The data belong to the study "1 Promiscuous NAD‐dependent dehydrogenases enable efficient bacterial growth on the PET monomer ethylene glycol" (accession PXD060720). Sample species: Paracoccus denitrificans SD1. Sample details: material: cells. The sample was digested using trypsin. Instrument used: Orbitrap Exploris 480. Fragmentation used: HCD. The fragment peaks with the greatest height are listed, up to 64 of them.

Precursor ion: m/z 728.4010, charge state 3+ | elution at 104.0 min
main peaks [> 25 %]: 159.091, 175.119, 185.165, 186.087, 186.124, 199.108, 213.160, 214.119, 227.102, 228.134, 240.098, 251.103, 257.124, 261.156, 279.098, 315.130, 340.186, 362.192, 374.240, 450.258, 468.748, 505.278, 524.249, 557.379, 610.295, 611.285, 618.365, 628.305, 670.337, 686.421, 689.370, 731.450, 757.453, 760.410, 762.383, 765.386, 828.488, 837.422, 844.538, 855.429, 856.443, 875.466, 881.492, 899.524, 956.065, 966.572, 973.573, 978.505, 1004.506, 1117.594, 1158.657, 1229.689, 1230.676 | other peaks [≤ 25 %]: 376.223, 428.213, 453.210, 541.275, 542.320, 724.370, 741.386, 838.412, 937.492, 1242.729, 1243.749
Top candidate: QQVNASINVAGQELLLMLNK
Match confidence: 99%
Molecular formula: C94H163N27O30S
Monoisotopic mass: 2182.1780 Da
Error: +1.5 ppm
Matched intensity: 40%
Bonds covered: 14 of 19
Precursor neutral mass: 2182.181 Da
Stretches of unproven order: V3-A5, G11-Q12, N19-K20
Explained peaks:
b8 855.429
y4 505.278
y10 1158.657
y5 618.365
y2 261.156
y11 1229.689
y7 844.538
b8-H2O 837.422
b6-H2O 610.295
b6 628.305
y8 973.573
y3 374.240
int(VAG) 228.134
y6 731.450
b5-NH3 524.249
b2-NH3 240.098
b6-NH3 611.285
b2 257.124
int(GQE) 315.130
int(GQEL) 428.213
b8-NH3 838.412
b7 741.386
y9-H2O++ 542.320
b7-NH3 724.370
b5 541.275
b4-NH3 453.210